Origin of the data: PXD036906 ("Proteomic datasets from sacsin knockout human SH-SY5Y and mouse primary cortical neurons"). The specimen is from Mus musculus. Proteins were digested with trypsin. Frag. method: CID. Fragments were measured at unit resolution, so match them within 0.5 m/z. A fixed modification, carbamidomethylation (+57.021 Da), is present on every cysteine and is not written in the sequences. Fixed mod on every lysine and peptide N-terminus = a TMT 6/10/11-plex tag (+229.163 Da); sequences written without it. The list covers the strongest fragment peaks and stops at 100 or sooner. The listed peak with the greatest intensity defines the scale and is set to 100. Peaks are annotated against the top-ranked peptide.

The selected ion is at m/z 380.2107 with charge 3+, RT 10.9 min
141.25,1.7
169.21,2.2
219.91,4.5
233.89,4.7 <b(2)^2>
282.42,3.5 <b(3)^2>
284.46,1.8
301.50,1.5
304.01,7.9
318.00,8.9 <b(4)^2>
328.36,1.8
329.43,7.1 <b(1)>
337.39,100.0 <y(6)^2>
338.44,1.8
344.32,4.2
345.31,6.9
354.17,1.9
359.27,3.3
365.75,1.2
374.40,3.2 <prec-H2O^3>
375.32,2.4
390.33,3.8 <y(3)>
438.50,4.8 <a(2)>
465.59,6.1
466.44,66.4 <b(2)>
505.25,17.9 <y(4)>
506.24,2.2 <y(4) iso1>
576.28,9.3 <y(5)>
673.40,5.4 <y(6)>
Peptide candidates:
- VHPADNTR | 99%
PTMs: only the fixed ones
Chemical formula: C45[13C]4H80N15[15N]O15
Mass error: +0.8 ppm
Source protein: Pleckstrin homology domain-containing family A member 3 (Plekha3, Q9ERS4)
Position in protein: 53-60
Taxon: Mus musculus
Precursor neutral mass: 1137.610 Da